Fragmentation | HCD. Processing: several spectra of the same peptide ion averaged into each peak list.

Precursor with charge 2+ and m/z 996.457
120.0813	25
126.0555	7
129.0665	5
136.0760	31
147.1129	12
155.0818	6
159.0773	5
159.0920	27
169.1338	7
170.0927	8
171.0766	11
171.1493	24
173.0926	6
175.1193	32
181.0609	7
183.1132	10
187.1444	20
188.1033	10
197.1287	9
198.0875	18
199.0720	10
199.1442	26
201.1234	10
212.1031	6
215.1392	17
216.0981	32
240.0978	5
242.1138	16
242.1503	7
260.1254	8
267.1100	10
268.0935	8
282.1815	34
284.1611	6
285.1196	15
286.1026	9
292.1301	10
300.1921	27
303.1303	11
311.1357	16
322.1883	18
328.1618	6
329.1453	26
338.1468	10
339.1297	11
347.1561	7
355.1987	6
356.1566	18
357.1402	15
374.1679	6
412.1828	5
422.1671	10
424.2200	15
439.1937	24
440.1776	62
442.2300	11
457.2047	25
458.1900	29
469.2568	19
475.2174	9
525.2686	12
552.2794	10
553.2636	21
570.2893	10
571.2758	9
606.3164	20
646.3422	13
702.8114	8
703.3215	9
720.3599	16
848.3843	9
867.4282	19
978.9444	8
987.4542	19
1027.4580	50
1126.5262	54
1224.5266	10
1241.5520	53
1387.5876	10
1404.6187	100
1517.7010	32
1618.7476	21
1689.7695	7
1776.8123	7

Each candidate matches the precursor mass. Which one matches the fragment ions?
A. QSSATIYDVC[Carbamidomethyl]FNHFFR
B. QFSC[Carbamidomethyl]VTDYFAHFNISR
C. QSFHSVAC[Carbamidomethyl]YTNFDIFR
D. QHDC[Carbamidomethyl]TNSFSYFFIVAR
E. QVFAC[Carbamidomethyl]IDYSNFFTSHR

Answer: A
Matched b and y ions per candidate: 18 for A, 1 for B, 5 for C, 2 for D and 1 for E.

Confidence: near certain, 99%
What each peak is: imm(F) (120.0813), imm(Y) (136.0760), int(AT-H2O) (155.0818), int(SA) (159.0773), int(AT) (173.0926), y1 (175.1193), int(TI-CO) (187.1444), a2 (188.1033), int(TI-H2O) (197.1287), b2-H2O (198.0875), b2-NH3 (199.0720), int(TI) (215.1392), b2 (216.0981), int(SAT-H2O) (242.1138), int(SAT) (260.1254), b3-H2O (285.1196), b3-NH3 (286.1026), b3 (303.1303), y2 (322.1883), int(SSAT) (347.1561), b4-H2O (356.1566), b4-NH3 (357.1402), b4 (374.1679), b5-H2O (457.2047), b5-NH3 (458.1900), y3 (469.2568), b5 (475.2174), b6-H2O (570.2893), b6-NH3 (571.2758), y4 (606.3164), y10++ (702.8114), y10++ isotope (703.3215), y5 (720.3599), b8-H2O (848.3843), y6 (867.4282), parent-H2O++ (987.4542), y7 (1027.4580), y8 (1126.5262), y9-NH3 (1224.5266), y9 (1241.5520), y10-NH3 (1387.5876), y10 (1404.6187), y11 (1517.7010), y12 (1618.7476), y14 (1776.8123)